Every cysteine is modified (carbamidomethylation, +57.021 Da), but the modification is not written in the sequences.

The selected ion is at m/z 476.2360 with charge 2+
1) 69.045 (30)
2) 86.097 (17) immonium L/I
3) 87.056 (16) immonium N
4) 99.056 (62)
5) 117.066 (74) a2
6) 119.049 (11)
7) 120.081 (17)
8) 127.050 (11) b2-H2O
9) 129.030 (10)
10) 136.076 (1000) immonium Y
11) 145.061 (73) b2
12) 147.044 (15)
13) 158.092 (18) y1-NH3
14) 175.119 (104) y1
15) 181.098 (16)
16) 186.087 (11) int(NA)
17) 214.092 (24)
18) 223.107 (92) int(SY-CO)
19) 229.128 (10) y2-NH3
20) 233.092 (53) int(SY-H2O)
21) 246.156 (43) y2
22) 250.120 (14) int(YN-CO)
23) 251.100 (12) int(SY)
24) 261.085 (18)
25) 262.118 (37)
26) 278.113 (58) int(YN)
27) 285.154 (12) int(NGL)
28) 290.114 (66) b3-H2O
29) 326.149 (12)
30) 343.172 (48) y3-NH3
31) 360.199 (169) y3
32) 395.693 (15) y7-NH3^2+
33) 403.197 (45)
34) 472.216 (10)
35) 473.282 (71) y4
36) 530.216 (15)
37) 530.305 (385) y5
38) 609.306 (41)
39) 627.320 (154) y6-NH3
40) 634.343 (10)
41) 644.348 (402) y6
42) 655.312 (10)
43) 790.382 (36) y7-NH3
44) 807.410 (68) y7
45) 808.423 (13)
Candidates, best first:
  GSYNGLNAR, probability 0.99
Formula: C39H62N14O14
Cleavages seen: 7 of 8
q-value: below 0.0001
Precursor neutral mass: 950.457 Da

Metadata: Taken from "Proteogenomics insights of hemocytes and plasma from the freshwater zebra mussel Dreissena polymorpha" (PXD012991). The sample analysed here came from Dreissena polymorpha. Peptides were generated by digestion with trypsin. Measurements were performed with Q Exactive as the instrument.